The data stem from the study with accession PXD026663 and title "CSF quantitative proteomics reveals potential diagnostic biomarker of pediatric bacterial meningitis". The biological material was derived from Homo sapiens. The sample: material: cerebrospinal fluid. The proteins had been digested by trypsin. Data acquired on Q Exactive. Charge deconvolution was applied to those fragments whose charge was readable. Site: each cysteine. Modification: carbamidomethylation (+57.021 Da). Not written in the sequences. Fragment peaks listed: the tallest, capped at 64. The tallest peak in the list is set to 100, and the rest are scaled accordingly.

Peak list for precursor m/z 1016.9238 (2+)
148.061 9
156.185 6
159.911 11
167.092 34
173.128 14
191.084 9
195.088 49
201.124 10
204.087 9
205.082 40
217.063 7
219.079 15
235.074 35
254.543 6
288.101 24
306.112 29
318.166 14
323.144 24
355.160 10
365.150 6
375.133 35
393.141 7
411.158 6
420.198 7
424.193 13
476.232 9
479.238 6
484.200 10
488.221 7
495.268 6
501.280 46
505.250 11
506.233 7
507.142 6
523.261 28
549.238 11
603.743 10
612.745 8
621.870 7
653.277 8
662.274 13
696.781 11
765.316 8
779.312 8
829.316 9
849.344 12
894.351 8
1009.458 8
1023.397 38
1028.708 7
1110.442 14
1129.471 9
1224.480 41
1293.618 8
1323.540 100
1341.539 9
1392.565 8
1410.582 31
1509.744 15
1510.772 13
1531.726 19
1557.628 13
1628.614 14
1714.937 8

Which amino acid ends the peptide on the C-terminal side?
Glutamate, E.

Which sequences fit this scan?
GHPQEESEESNVSM[Oxidation]ASLGE - firm, 99%

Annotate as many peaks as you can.
y1: 148.061
y2: 205.082
y3: 318.166
y5: 476.232
b2: 195.088
b4: 420.198
b5: 549.238
b7: 765.316
b8: 894.351
b9: 1023.397
b10: 1110.442
b11: 1224.480
b11^2: 612.745
b12: 1323.540
b12^2: 662.274
b13: 1410.582
b14: 1557.628
b14^2: 779.312
b11-H2O^2: 603.743
b12-H2O^2: 653.277
b13-H2O: 1392.565
b13-H2O^2: 696.781
b16-H2O^2: 849.344
a2: 167.092
int SL-CO: 173.128
int M[Oxidation]A-CO: 191.084
int SL: 201.124
int SM[Oxidation]-H2O: 217.063
int M[Oxidation]A: 219.079
int SM[Oxidation]: 235.074
int SM[Oxidation]A-H2O: 288.101
int SM[Oxidation]A: 306.112
int PQE: 355.160
int SM[Oxidation]AS: 393.141
int PQEE: 484.200

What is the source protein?
Secretogranin-1 (CHGB, P05060), residues 305 to 323.